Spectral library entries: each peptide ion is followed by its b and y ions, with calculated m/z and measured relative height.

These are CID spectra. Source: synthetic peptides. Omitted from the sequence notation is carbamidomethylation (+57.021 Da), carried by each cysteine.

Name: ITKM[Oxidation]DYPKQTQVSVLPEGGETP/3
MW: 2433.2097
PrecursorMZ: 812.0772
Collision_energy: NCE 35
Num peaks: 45
303.152 1 b(5)^2
343.234 8 b(3)
346.161 1 y(3)
384.683 1 b(6)^2
403.182 1 y(4)
460.204 2 y(5)
490.269 1 b(4)
497.257 1 b(8)^2
561.287 2 b(9)^2
589.246 1 y(6)
605.296 2 b(5)
611.810 2 b(10)^2
675.840 3 b(11)^2
686.299 18 y(7)
725.374 19 b(12)^2
768.360 16 b(6)
768.890 16 b(13)^2
785.410 6 y(15)^2
799.383 9 y(8)
818.424 2 b(14)^2
833.936 2 y(16)^2
865.412 3 b(7)
874.966 45 b(15)^2
898.452 1 y(9)
923.493 2 b(16)^2
972.981 2 y(18)^2
985.484 5 y(10)
988.014 7 b(17)^2
993.507 1 b(8)
1016.525 2 b(18)^2
1045.035 3 b(19)^2
1046.499 4 y(19)^2
1084.552 1 y(11)
1109.557 24 b(20)^2
1110.546 9 y(20)^2
1121.566 1 b(9)
1160.080 100 b(21)^2
1161.070 20 y(21)^2
1212.611 2 y(12)
1222.614 1 b(10)
1313.658 1 y(13)
1350.672 1 b(11)
1441.717 1 y(14)
1449.741 1 b(12)
1748.925 1 b(15)

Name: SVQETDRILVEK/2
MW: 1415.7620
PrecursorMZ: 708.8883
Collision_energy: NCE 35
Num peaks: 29
276.155 20 y(2)
315.166 5 b(3)
375.224 22 y(3)
379.250 1 y(6)^2
408.696 2 b(7)^2
444.209 6 b(4)
465.238 4 b(8)^2
487.287 1 y(8)^2
488.308 14 y(4)
521.780 6 b(9)^2
545.257 1 b(5)
551.809 3 y(9)^2
571.314 3 b(10)^2
601.392 37 y(5)
615.838 47 y(10)^2
635.836 2 b(11)^2
660.284 13 b(6)
665.372 14 y(11)^2
757.493 53 y(6)
816.385 14 b(7)
872.520 8 y(7)
929.469 25 b(8)
973.568 22 y(8)
1042.553 58 b(9)
1102.610 15 y(9)
1141.621 100 b(10)
1230.669 7 y(10)
1270.664 50 b(11)
1329.737 3 y(11)

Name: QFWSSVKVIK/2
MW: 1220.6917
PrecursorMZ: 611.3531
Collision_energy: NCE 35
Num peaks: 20
260.197 10 y(2)
276.134 19 b(2)
359.265 11 y(3)
432.224 2 b(7)^2
462.214 17 b(3)
473.790 22 y(8)^2
487.360 11 y(4)
538.300 12 b(9)^2
547.324 26 y(9)^2
549.246 5 b(4)
586.429 19 y(5)
636.278 5 b(5)
673.461 23 y(6)
735.346 4 b(6)
760.493 49 y(7)
863.441 5 b(7)
946.572 100 y(8)
962.509 14 b(8)
1075.594 30 b(9)
1093.641 5 y(9)

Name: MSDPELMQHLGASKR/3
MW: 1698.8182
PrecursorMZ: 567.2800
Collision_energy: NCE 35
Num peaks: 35
175.119 1 y(1)
195.627 1 y(3)^2
219.080 5 b(2)
231.145 1 y(4)^2
303.214 1 y(2)
316.198 6 y(6)^2
334.107 10 b(3)
384.727 2 y(7)^2
390.246 1 y(3)
431.159 1 b(4)
448.757 2 y(8)^2
461.283 1 y(4)
514.277 5 y(9)^2
518.305 4 y(5)
535.226 3 b(9)^2
570.819 2 y(10)^2
591.768 1 b(10)^2
620.278 1 b(11)^2
631.389 1 y(6)
635.340 3 y(11)^2
655.797 1 b(12)^2
673.286 1 b(6)
683.867 100 y(12)^2
699.313 1 b(13)^2
741.380 73 y(13)^2
763.361 2 b(14)^2
768.448 1 y(7)
784.896 85 y(14)^2
804.327 1 b(7)
896.506 1 y(8)
932.385 1 b(8)
1027.547 1 y(9)
1069.444 1 b(9)
1182.528 1 b(10)
1310.587 1 b(12)

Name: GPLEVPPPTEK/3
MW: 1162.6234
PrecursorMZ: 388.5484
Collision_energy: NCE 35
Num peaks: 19
147.113 9 y(1)
155.081 7 b(2)
189.105 2 y(3)^2
237.632 1 y(4)^2
268.166 9 b(3)
276.155 7 y(2)
286.158 4 y(5)^2
334.684 26 y(6)^2
377.203 32 y(3)
384.219 6 y(7)^2
397.208 22 b(4)
448.740 7 y(8)^2
474.256 18 y(4)
496.277 100 b(5)
505.282 15 y(9)^2
571.309 17 y(5)
593.329 28 b(6)
668.361 2 y(6)
690.382 2 b(7)

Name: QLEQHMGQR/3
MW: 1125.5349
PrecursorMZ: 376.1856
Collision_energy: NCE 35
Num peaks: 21
152.092 1 y(2)^2
175.119 5 y(1)
180.603 1 y(3)^2
242.150 6 b(2)
246.123 9 y(4)^2
303.178 7 y(2)
314.653 88 y(5)^2
318.659 4 b(5)^2
360.199 65 y(3)
378.682 30 y(6)^2
384.179 1 b(6)^2
412.690 1 b(7)^2
443.203 100 y(7)^2
476.719 5 b(8)^2
491.239 59 y(4)
499.745 8 y(8)^2
628.298 2 y(5)
636.310 1 b(5)
756.357 1 y(6)
767.350 1 b(6)
824.372 1 b(7)

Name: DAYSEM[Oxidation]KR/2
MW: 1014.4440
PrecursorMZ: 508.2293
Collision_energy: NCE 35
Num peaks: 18
175.119 20 y(1)
187.071 14 b(2)
290.150 1 y(4)^2
303.214 10 y(2)
333.666 8 y(5)^2
350.135 11 b(3)
415.197 100 y(6)^2
421.173 4 b(7)^2
437.167 5 b(4)
450.249 21 y(3)
450.716 86 y(7)^2
566.209 2 b(5)
579.292 12 y(4)
666.324 56 y(5)
713.245 7 b(6)
829.387 19 y(6)
841.340 9 b(7)
900.424 1 y(7)

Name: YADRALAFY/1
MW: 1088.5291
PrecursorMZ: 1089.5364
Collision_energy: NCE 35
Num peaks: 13
329.150 1 y(2)
350.135 1 b(3)
400.187 1 y(3)
506.236 14 b(4)
513.271 1 y(4)
577.273 12 b(5)
584.308 1 y(5)
690.357 7 b(6)
740.409 100 y(6)
761.394 16 b(7)
855.436 6 y(7)
908.462 35 b(8)
926.473 65 y(8)

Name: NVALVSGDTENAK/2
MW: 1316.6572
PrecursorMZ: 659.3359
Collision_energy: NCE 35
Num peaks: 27
214.119 12 b(2)
218.150 1 y(2)
285.156 25 b(3)
332.193 4 y(3)
339.159 1 y(6)^2
398.240 33 b(4)
411.185 1 y(8)^2
460.720 1 y(9)^2
461.235 5 y(4)
497.308 41 b(5)
517.262 1 y(10)^2
552.780 7 y(11)^2
562.283 5 y(5)
584.340 29 b(6)
602.314 1 y(12)^2
641.362 9 b(7)
677.310 11 y(6)
734.332 57 y(7)
756.389 4 b(8)
821.364 100 y(8)
857.436 5 b(9)
920.432 59 y(9)
986.479 4 b(10)
1033.516 22 y(10)
1100.522 4 b(11)
1104.553 33 y(11)
1171.559 5 b(12)

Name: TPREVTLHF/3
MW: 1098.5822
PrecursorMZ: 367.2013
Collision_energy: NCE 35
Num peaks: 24
152.076 1 y(2)^2
166.086 25 y(1)
178.108 1 b(3)^2
199.108 16 b(2)
208.618 1 y(3)^2
242.629 5 b(4)^2
259.142 8 y(4)^2
292.164 17 b(5)^2
303.145 9 y(2)
308.676 1 y(5)^2
342.687 7 b(6)^2
355.209 13 b(3)
399.229 1 b(7)^2
416.229 12 y(3)
451.248 11 y(7)^2
467.759 19 b(8)^2
484.251 10 b(4)
499.775 100 y(8)^2
517.277 39 y(4)
583.320 5 b(5)
616.345 2 y(5)
684.367 1 b(6)
745.388 1 y(6)
797.452 3 b(7)

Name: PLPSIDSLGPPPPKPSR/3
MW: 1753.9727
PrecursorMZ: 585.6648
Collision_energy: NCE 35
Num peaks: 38
175.119 1 y(1)
180.106 1 y(3)^2
211.144 4 b(2)
244.153 1 y(4)^2
262.151 1 y(2)
308.197 1 b(3)
341.206 1 y(6)^2
359.204 1 y(3)
389.732 1 y(7)^2
395.229 1 b(4)
438.259 3 y(8)^2
466.769 3 y(9)^2
487.299 1 y(4)
508.313 1 b(5)
523.311 1 y(10)^2
566.827 6 y(11)^2
584.352 1 y(5)
623.340 1 b(6)
624.341 4 y(12)^2
680.883 2 y(13)^2
681.404 2 y(6)
698.895 1 b(14)^2
710.372 1 b(7)
724.399 1 y(14)^2
747.422 1 b(15)^2
772.925 100 y(15)^2
778.457 1 y(7)
823.456 1 b(8)
829.467 1 y(16)^2
875.510 1 y(8)
880.477 1 b(9)
932.531 1 y(9)
977.530 1 b(10)
1045.615 1 y(10)
1074.583 1 b(11)
1132.647 1 y(11)
1247.674 1 y(12)
1360.758 1 y(13)

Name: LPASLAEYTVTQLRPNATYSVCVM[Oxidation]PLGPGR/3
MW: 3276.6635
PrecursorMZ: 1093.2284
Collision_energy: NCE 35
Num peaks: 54
329.193 1 y(3)
369.213 5 b(4)
372.197 2 y(7)^2
386.215 3 y(4)
421.731 1 y(8)^2
482.297 8 b(5)
499.299 4 y(5)
551.281 2 y(10)^2
553.334 5 b(6)
596.352 27 y(6)
676.328 2 y(12)^2
682.377 16 b(7)
743.387 15 y(7)
762.371 4 y(14)^2
772.428 39 b(14)^2
819.392 7 y(15)^2
842.455 9 y(8)
845.440 17 b(8)
867.919 34 y(16)^2
877.975 13 b(16)^2
913.494 6 b(17)^2
945.969 36 y(17)^2
946.488 56 b(9)
964.018 9 b(18)^2
1002.486 97 y(9)
1002.511 97 y(18)^2
1045.549 40 b(19)^2
1045.556 40 b(10)
1066.541 42 y(19)^2
1101.554 6 y(10)
1117.064 75 y(20)^2
1146.604 1 b(11)
1166.599 35 y(21)^2
1188.586 15 y(11)
1217.122 63 y(22)^2
1268.149 12 b(23)^2
1274.663 19 b(12)
1341.667 17 b(24)^2
1351.650 18 y(12)
1363.175 66 y(24)^2
1387.747 9 b(13)
1390.193 7 b(25)^2
1398.694 100 y(25)^2
1446.735 14 b(26)^2
1452.697 7 y(13)
1498.752 16 y(27)^2
1523.734 6 y(14)
1523.772 6 b(28)^2
1534.271 7 y(28)^2
1543.848 29 b(14)
1640.901 1 b(15)
1734.830 19 y(16)
1890.931 3 y(17)
1927.028 4 b(18)

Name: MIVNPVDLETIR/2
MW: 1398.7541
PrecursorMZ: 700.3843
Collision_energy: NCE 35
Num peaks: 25
245.132 12 b(2)
288.203 2 y(2)
344.200 11 b(3)
389.251 9 y(3)
423.240 1 y(7)^2
458.243 19 b(4)
471.766 22 y(8)^2
518.293 11 y(4)
528.788 14 y(9)^2
555.296 2 b(5)
578.322 21 y(10)^2
631.377 17 y(5)
634.864 5 y(11)^2
654.364 4 b(6)
746.404 13 y(6)
769.391 6 b(7)
845.473 5 y(7)
882.475 7 b(8)
942.525 100 y(8)
1011.518 4 b(9)
1056.568 52 y(9)
1112.566 2 b(10)
1155.637 33 y(10)
1225.650 3 b(11)
1268.721 1 y(11)